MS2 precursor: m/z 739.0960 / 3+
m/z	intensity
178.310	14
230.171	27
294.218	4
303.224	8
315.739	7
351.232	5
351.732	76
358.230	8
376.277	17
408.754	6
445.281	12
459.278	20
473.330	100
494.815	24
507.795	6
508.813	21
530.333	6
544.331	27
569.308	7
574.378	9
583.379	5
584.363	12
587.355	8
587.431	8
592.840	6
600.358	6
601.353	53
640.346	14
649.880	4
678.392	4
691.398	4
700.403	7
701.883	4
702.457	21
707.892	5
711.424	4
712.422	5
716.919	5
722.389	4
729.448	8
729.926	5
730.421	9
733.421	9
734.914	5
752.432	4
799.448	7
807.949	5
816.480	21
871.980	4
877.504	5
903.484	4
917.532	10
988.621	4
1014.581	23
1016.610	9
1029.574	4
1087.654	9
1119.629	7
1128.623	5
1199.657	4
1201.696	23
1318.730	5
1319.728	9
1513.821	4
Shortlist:
  [TMT6plex]-K[TMT6plex]N[Deamidated]NTVANPTSQQPK[TMT6plex] | near certain, 99%
Modified residues: a TMT 6/10/11-plex tag on the N-terminus, a TMT 6/10/11-plex tag on K1, deamidation on N2 and a TMT 6/10/11-plex tag on K14 | Molecular formula: C87[13C]12H166N23[15N]3O30 | Share of listed intensity explained: 73% | Cleavages seen: 13 of 13 | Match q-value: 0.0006 | Order not fixed by the main ion series: none
What each peak is: 376.28 -> y1 | 473.33 -> y2 | 729.45 -> y4 | 816.48 -> y5 | 1014.58 -> y7 | 507.80 -> y7++ | 1128.62 -> y8 | 1199.66 -> y9 | 1513.82 -> y12 | 587.43 -> b1 | 294.22 -> b1++ | 702.46 -> b2 | 351.73 -> b2++ | 408.75 -> b3++ | 459.28 -> b4++ | 1016.61 -> b5 | 508.81 -> b5++ | 1087.65 -> b6 | 544.33 -> b6++ | 1201.70 -> b7 | 601.35 -> b7++ | 649.88 -> b8++ | 700.40 -> b9++ | 807.95 -> b11++ | 871.98 -> b12++ | 583.38 -> y3-H2O | 584.36 -> y3-NH3 | 712.42 -> y4-NH3 | 799.45 -> y5-NH3 | 592.84 -> b7-NH3++ | 691.40 -> b9-H2O++ | 734.91 -> b10-H2O++ | 988.62 -> a5 | 733.42 -> prec-NH3+++ | 230.17 -> intact tag

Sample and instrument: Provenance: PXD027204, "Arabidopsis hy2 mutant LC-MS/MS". The sample was obtained from Arabidopsis thaliana. Conditions of this sample: strain: Col-4; material: seedlings; genotype: wild type; medium: half-strength Murashige and Skoog, 1% sucrose, agar; fraction: 5. The digest was prepared with trypsin. Fragment spectra were generated by HCD and measured on Orbitrap Fusion Lumos.